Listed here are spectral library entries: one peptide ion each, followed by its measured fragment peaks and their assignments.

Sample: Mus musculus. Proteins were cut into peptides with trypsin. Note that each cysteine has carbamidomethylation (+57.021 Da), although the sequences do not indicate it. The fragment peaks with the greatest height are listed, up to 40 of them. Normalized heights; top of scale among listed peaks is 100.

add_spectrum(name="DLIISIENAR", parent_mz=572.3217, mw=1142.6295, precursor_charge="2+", mz_array=np.array([102.055,110.071,120.081,129.102,130.086,136.076,141.102,143.117,147.113,158.092,159.091,173.128,175.119,183.112,183.148,187.071,188.070,199.181,201.123,227.176,229.118,246.155,296.196,297.180,314.207,342.202,343.171,360.198,411.223,489.241,602.324,671.349,672.344,689.357,784.433,785.413,802.441,857.450,858.451,915.525]), intensity_array=np.array([2,5,16,8,2,6,3,2,3,3,4,3,11,3,3,4,2,15,64,6,68,2,2,3,3,23,3,10,2,14,16,5,6,100,3,2,97,3,4,21]), label=["imm(E)","","","","","","","","","y1-NH3","","","y1","","","","","int. LI-CO","a2","int. LI","b2","y2","","","a3","b3","y3-NH3","y3","","y4","y5","y6-H2O","","y6","","y7-NH3","y7","","","y8"])
How sure: firm, 99%